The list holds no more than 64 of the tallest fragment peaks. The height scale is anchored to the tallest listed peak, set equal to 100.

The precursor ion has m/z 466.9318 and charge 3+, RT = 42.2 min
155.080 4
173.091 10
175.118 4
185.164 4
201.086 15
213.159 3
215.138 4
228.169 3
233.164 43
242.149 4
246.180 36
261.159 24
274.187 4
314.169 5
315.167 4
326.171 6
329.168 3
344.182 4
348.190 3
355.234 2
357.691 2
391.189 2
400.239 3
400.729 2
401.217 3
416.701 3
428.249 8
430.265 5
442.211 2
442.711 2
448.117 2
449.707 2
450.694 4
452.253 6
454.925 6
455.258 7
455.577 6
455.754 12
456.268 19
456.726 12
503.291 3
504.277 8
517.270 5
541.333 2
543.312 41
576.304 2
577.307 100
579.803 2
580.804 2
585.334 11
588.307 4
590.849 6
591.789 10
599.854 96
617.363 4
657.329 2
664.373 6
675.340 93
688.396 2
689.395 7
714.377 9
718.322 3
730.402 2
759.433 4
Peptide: AELPEIKKEDVK
How sure: 90%
Mods: none
Monoisotopic mass: 1397.7766 Da
Mass error: -2.2 ppm
Matched intensity: 46%
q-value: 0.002
Peak labels: 173.09 -> a2 | 201.09 -> b2 | 228.17 -> y2-H2O | 246.18 -> y2 | 314.17 -> b3 | 344.18 -> y3-NH3 | 400.24 -> y10 3+ | 430.27 -> y7 2+ | 543.31 -> y9 2+ | 577.31 -> b10 2+ | 590.85 -> y10-H2O 2+ | 599.85 -> y10 2+ | 664.37 -> y11 2+

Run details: Enzyme used for proteolysis: trypsin. Setup: LTQ Orbitrap Velos, CID.